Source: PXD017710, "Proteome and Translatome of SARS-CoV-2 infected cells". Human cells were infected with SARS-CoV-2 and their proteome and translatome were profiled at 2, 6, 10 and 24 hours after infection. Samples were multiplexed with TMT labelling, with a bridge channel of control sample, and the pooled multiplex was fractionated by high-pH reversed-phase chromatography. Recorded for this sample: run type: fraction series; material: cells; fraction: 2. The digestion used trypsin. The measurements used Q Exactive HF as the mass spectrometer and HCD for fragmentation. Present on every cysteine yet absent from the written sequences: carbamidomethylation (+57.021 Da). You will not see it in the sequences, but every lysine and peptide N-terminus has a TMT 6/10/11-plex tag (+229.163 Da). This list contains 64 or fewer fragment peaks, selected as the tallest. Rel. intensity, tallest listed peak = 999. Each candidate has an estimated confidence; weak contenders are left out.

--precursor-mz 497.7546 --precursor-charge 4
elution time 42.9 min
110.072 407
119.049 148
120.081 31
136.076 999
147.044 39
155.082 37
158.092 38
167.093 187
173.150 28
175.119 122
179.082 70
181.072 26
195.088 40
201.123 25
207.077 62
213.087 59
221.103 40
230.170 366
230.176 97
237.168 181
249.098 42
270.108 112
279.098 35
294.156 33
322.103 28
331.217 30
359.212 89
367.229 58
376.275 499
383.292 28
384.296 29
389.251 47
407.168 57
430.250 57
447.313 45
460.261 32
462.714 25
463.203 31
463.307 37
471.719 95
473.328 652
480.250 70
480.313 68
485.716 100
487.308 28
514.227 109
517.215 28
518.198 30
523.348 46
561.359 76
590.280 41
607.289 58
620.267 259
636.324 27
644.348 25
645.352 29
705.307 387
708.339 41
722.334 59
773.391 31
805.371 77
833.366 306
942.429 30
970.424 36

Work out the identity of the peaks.
ion	m/z
immonium H	110.072
immonium Y	136.076
GP internal	155.082
HG-CO internal	167.093
HG internal	195.088
PD internal	213.087
tag ion	230.170
y2^2	237.168
GPD internal	270.108
a1	331.217
b1	359.212
y1	376.275
HGPD internal	407.168
b2	430.250
y2	473.328
b6^2	485.716
b7^2	514.227
b3	590.280
b9^2	620.267
b4	705.307
a5	805.371
b5	833.366
a6	942.429
b6	970.424

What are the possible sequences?
1. EACDQHGPDLYPK [very strong]

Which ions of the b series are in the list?
b1, b2, b3, b4, b5, b6, b7 and b9.

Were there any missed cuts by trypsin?
No missed sites.

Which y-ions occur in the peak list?
y1 and y2.

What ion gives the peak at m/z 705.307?
m/z 705.307, ion b4, the first 4 residues (EACD), charge 1+.